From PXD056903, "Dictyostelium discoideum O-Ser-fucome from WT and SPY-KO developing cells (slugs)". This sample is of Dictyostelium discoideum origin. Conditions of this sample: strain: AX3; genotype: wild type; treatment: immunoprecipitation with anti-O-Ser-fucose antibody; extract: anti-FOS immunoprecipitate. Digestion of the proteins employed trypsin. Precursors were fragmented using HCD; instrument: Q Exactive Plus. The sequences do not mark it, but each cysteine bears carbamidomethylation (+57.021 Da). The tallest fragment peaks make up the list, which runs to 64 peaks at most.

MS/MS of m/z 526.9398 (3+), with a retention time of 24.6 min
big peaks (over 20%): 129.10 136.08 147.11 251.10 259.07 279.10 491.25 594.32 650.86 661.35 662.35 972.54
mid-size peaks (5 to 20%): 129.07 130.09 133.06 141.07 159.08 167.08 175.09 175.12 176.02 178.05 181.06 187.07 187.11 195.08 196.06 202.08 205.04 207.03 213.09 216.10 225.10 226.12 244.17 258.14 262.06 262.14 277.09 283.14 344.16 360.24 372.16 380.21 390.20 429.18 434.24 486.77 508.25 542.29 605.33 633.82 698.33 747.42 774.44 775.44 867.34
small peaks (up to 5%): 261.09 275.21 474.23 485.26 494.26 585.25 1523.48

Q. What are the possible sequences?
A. DYLSQPQTEEIKK
Posterior probability: 0.98

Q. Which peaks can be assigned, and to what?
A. 147.11 y1, 275.21 y2, 747.42 y6, 972.54 y8, 486.77 y8++, 594.32 y10++, 650.86 y11++, 279.10 b2, 129.10 y1-H2O, 130.09 y1-NH3, 542.29 y9-NH3++, 251.10 a2, 216.10 int. SQ, 226.12 int. QP, 585.25 int. PQTEE, 698.33 int. PQTEEI, 136.08 immonium Y
Probably co-isolated: EM[Oxidation]IGLTNEK, 2+, precursor 525.76. Ions: 277.09 b2, 390.20 y3, 491.25 y4, 661.35 y6, 774.44 y7